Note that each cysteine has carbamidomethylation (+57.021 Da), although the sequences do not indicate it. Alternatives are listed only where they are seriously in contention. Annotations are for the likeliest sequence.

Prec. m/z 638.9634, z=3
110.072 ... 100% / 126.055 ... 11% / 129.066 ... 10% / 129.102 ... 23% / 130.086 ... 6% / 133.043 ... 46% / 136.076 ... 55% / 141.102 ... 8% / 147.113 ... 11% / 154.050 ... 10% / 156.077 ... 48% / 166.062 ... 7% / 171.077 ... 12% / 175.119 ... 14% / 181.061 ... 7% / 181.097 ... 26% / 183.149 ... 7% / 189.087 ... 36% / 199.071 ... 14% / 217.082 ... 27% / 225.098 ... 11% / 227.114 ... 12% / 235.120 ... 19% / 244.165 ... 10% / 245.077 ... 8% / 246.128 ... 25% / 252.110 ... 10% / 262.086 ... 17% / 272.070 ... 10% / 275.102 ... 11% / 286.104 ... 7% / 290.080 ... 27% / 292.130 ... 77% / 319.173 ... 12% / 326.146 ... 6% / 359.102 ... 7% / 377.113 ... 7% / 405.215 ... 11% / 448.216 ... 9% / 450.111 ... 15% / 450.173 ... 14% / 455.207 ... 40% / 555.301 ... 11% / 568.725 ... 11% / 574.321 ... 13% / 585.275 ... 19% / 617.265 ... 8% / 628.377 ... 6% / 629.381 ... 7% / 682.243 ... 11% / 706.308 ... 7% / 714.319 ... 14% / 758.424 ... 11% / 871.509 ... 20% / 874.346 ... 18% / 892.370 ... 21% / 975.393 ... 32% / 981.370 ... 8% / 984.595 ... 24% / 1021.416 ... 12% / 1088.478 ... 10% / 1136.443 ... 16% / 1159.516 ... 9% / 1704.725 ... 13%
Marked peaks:
175.119	y1 +R
319.173	y3 +SG
448.216	y4 +E
585.275	y5 +H
714.319	y6 +E
874.346	y7 +C
975.393	y8 +T
1088.478	y9 +L
1159.516	y10 +A
1704.725	y15
183.149	a2
110.072	Imm-H
133.043	Imm-C(cam)
136.076	Imm-Y
Proposed peptides:
* LPHSASYALTCEHESGR (prob. 99%)
Formula: C80H123N25O28S
Intensity explained: 31%
Bonds covered: 10 of 16
Precursor neutral mass: 1913.868 Da
Order taken from the database: L1-P2, H3-Y7, S15-G16

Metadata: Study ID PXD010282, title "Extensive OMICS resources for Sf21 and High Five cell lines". The study covers Spodoptera frugiperda and Trichoplusia ni. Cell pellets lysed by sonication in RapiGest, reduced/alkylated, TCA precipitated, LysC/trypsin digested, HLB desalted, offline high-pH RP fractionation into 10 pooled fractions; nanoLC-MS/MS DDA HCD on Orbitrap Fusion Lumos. Sample conditions: strain: Sf21; material: cells; extract: tryptic peptides, high pH reversed-phase prefractionated; method: MaxQuant Andromeda peak list, HCD FTMS. Digested with trypsin. Fragment peaks have been charge-reduced to 1+ wherever their charge could be determined.